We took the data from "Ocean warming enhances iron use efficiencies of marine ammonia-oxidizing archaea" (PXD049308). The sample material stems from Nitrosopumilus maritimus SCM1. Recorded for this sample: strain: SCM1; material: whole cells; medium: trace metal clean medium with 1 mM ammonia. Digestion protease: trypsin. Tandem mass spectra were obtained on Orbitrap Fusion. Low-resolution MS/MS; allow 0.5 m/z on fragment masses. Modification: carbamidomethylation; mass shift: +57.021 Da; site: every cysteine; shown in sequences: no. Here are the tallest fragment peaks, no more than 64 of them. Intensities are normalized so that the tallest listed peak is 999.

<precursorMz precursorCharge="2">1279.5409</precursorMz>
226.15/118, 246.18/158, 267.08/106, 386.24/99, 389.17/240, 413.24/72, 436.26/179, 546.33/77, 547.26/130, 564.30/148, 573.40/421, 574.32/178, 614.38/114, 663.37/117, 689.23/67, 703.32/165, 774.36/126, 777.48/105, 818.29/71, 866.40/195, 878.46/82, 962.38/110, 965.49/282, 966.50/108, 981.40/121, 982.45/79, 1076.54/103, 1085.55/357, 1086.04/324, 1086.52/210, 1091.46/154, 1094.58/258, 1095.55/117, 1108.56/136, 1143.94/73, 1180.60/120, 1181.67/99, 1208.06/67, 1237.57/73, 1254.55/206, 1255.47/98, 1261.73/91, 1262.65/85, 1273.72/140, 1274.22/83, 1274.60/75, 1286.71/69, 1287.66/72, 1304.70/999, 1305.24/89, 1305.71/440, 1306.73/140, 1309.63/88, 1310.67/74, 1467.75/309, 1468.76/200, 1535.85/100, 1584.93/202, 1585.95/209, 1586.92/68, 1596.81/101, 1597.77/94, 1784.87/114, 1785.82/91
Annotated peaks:
y3 436.26
y4 564.30
y5 663.37
y6 777.48
y7 878.46
y8 965.49
y9 1094.58
y11 1304.70
y12 1467.75
y13 1596.81
y15 1784.87
y18^2 1085.55
b3 389.17
b5 614.38
b6 774.36
b8 962.38
b9 1091.46
b10 1254.55
y4-18 546.33
y4-17 547.26
y11-18 1286.71
y11-17 1287.66
b10-17 1237.57
a2 246.18
y9-18 or y18-18^2 1076.54
y8 iso1 966.50
y9 iso1 1095.55
b10 iso1 1255.47
y12 iso1 1468.76
y13 iso1 1597.77
y15 iso1 1785.82
What it could be:
- CIDPQCGMEYPIESTNVQCEK [99%]
Modifications: only the fixed ones | Molecular formula: C104H164N28O39S4 | Intensity explained: 54% | Bonds covered: 13 of 20 | Observed mass: 2557.067 Da | Residues whose order the peaks leave open: C1-D3, P4-Q5, G7-M8, P11-I12, C19-K21